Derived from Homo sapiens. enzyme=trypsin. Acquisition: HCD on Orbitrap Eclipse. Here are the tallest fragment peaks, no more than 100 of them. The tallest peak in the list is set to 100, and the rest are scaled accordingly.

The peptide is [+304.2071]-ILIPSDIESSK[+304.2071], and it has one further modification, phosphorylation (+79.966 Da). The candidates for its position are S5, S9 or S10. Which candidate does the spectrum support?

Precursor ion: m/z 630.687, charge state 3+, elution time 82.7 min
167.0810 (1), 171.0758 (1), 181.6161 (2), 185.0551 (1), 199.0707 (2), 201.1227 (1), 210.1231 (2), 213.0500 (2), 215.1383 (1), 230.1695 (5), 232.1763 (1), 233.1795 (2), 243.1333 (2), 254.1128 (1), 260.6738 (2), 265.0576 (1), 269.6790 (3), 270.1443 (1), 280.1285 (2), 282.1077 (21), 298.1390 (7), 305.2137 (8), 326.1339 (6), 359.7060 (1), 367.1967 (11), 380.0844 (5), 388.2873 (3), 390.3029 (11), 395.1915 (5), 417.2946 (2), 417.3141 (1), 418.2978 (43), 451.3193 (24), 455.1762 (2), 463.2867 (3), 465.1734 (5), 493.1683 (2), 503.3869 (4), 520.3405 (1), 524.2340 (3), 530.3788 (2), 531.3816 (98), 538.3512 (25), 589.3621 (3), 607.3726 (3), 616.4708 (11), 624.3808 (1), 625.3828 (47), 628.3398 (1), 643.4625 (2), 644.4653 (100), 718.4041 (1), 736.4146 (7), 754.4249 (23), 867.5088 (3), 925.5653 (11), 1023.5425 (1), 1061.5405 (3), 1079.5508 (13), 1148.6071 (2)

[+304.2071]-ILIPS[+79.9663]DIESSK[+304.2071], modified at S5. A modification at S5 accounts for y3 at 625.3828, y4 at 754.4249 and y5 at 867.5088, whereas one at S9 does not. On the basis of y2 at 538.3512, y3 at 625.3828 and y4 at 754.4249, the site that fits is S5, not S10.

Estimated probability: 99%
Interpreted peaks: int. IE-CO 215.14 | int. IE 243.13 | y2-H2O^2 260.67 | int. PS[+79.9663] 265.06 | y2^2 269.68 | whole tag 305.21 | int. PS[+79.9663]D 380.08 | a1 390.30 | b1 418.30 | y1 451.32 | int. IPS[+79.9663]D 493.17 | a2 503.39 | y2-H2O 520.34 | b2 531.38 | y2 538.35 | y3-H2O 607.37 | a3 616.47 | y3 625.38 | b3 644.47 | y4-H2O 736.41 | y4 754.42 | y5 867.51 | b6-H3PO4 925.57 | b6 1023.54 | y8-H3PO4 1148.61